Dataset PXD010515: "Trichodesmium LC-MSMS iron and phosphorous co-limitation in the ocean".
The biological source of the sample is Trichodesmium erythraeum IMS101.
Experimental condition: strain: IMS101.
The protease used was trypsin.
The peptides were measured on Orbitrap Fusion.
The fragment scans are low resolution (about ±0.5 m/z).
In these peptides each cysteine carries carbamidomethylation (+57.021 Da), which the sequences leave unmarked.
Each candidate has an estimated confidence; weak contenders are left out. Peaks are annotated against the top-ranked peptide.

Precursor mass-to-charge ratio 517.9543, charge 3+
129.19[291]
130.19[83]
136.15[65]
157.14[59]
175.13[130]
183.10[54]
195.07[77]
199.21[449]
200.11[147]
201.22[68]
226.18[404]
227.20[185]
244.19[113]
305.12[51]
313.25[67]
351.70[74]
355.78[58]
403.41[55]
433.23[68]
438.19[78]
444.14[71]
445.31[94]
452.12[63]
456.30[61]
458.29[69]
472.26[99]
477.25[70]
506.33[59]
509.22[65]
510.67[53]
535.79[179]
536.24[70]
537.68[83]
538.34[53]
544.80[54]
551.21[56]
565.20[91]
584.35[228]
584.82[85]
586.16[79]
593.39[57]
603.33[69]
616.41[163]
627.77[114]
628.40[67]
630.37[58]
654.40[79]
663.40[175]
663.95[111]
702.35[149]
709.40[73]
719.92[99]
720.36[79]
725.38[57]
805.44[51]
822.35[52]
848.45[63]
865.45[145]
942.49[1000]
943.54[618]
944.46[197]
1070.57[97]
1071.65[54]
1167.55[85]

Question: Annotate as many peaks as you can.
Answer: y1-H2O = 157.14, y1 = 175.13, a2 = 199.21, y4(2+) = 244.19, y9(2+) = 535.79, y10(2+) = 584.35, b6-NH3 = 593.39, y5 = 616.41, y11(2+) = 627.77, y12-H2O(2+) = 654.40, y12(2+) = 663.40, y13(2+) = 719.92, y8 = 942.49, y8 iso1 = 943.54, y9 = 1070.57, y9 iso1 = 1071.65, y10 = 1167.55

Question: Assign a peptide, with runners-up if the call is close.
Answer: LLASPKPNDELAQR, 0.99

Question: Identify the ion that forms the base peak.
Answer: The ion y8 accounts for m/z 942.49: the last 8 residues (PNDELAQR), charge 1+.

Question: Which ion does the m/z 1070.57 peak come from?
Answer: The signal at m/z 1070.57 corresponds to y9, namely the last 9 residues (KPNDELAQR), charge 1+.

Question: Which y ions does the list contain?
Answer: y1, y4, y5, y8, y9, y10, y11, y12 and y13.

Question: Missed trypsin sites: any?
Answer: No site was missed.